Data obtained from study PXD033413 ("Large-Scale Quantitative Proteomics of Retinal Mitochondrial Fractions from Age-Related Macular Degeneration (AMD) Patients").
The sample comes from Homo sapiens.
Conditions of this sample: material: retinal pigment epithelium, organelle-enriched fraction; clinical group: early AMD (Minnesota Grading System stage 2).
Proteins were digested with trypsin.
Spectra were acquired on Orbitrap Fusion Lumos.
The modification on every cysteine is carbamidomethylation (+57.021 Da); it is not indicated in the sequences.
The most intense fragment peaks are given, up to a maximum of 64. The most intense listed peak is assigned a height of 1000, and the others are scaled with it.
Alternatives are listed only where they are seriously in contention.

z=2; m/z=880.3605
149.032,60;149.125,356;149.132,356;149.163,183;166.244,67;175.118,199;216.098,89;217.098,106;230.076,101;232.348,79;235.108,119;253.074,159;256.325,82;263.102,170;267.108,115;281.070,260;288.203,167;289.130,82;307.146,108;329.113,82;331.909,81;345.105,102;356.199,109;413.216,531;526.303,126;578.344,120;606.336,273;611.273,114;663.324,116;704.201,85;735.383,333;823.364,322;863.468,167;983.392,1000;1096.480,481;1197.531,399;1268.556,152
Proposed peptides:
1. FDGGDATICCGSCALR (99%)
Modified residues: only the fixed ones | Matched intensity: 45% | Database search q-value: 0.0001 | Protein: Protein shisa-2 homolog (SHISA2, Q6UWI4) | Organism: Homo sapiens | Neutral mass: 1758.706 Da | Order not shown by the fragments: F1-D2, G3-D5, G11-A14
Fragment assignments:
149.032,60 ?;149.125,356 ?;149.132,356 ?;149.163,183 ?;166.244,67 ?;175.118,199 y1;216.098,89 ?;217.098,106 ?;230.076,101 DGG internal;232.348,79 ?;235.108,119 a2;253.074,159 ?;256.325,82 ?;263.102,170 b2;267.108,115 ?;281.070,260 ?;288.203,167 y2;289.130,82 ?;307.146,108 ?;329.113,82 ?;331.909,81 ?;345.105,102 DGGD internal;356.199,109 ?;413.216,531 ?;526.303,126 ?;578.344,120 ?;606.336,273 ?;611.273,114 ?;663.324,116 y6;704.201,85 ?;735.383,333 ?;823.364,322 y7;863.468,167 ?;983.392,1000 y8;1096.480,481 y9;1197.531,399 y10;1268.556,152 y11